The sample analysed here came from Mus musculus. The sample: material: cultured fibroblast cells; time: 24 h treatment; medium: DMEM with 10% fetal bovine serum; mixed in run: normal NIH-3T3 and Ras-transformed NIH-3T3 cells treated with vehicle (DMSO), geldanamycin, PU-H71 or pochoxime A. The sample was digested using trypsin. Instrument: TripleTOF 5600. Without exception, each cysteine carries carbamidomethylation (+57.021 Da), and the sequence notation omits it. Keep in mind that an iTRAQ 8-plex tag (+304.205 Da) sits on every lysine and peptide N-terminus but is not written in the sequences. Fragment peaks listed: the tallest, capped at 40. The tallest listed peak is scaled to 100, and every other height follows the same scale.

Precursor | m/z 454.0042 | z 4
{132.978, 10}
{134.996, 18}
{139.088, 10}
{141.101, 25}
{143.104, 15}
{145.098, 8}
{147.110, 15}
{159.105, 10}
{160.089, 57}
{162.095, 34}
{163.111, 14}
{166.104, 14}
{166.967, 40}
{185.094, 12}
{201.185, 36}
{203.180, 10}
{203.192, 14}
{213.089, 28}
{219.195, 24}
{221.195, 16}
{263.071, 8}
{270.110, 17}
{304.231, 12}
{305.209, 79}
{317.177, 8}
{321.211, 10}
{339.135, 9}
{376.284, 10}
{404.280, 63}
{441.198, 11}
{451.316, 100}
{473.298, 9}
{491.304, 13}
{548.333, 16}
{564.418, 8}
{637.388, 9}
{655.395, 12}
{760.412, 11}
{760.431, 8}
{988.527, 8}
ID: VSGPDLDM[Oxidation]NLK, probability 99%
Mods: oxidation on M8; Elemental formula: C64[13C]14H133N19[15N]2O25S; Monoisotopic mass: 1811.9913 Da; Precursor error: -2.0 ppm; Matched intensity: 29%; Bond coverage: 5 of 10; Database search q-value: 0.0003; Observed mass: 1811.988 Da
Ions assigned: GPD internal 270.11 | a1 376.28 | b1 404.28 | PDLD internal 441.20 | y1 451.32 | b2-H2O 473.30 | b3 548.33 | b5 760.41 | b7 988.53